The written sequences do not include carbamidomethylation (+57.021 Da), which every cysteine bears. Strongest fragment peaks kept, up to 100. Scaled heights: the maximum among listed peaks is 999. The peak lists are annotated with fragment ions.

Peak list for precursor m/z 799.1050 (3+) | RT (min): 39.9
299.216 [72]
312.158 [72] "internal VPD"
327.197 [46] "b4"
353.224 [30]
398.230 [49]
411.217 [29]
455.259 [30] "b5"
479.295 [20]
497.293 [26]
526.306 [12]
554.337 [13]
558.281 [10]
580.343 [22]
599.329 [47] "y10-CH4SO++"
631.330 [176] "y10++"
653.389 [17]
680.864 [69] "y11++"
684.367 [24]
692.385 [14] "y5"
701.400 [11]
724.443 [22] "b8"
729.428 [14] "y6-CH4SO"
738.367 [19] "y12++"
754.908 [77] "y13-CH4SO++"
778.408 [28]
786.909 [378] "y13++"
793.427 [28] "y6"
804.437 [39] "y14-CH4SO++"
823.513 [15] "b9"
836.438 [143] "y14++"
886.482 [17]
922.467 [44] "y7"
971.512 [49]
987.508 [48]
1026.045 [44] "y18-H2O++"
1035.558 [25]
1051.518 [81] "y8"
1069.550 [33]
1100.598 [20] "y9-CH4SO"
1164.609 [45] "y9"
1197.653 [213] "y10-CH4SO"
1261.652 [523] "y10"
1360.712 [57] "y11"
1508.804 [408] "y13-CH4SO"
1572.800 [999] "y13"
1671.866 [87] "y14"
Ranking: {"AVGVQGLVVPDVPLEETEM(ox)LRK": "confident"}
Modifications: oxidation on M19
Theoretical neutral mass: 2394.2828 Da
Precursor error: +4.3 ppm
Bond coverage: 12 of 21
Measured neutral mass: 2394.293 Da

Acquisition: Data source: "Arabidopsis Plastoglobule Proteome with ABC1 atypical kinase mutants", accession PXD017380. In terms of species, the sample is from Arabidopsis thaliana. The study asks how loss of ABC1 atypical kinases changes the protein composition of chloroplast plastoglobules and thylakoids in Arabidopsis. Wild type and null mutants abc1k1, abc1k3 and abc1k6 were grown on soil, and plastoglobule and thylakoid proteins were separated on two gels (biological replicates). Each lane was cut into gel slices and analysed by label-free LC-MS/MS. Sample details: strain: Col-0; time: 2.5 weeks growth; medium: soil, 16 hour photoperiod. The enzyme used for digestion was trypsin. Tandem mass spectra were obtained on Q Exactive.